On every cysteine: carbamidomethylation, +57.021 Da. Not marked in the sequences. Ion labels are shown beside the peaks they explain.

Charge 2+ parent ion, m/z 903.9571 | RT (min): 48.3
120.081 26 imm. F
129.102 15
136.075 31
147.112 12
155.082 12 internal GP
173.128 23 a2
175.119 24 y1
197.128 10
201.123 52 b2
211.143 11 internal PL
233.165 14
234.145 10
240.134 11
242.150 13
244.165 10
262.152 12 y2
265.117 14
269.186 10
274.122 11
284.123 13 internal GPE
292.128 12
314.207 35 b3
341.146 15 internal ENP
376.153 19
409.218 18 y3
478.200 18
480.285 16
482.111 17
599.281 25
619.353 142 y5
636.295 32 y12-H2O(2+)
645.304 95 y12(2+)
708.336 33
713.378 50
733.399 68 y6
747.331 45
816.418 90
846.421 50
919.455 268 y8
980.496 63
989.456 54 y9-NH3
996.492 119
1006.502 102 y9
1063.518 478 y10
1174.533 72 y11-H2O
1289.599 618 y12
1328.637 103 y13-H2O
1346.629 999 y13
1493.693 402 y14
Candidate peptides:
1) SLLFGPEGSGENPLFSR, 99%
Mods: none
Elemental formula: C81H123N21O26
Calculated mass: 1805.8948 Da
Precursor error: +2.7 ppm
Matched intensity: 84%
Observed mass: 1805.900 Da
Residues the ladder does not order: S1-L2, P6-E7, G10-E11, P13-L14

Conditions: In terms of species, the sample is from Polytomella sp. SAG 198.80. Conditions of this sample: strain: SAG 198.80; material: cells; medium: HAP medium with acetate (1 gC/L); time: exponential growth phase. Protein cleavage by trypsin. Data were collected on Q Exactive HF.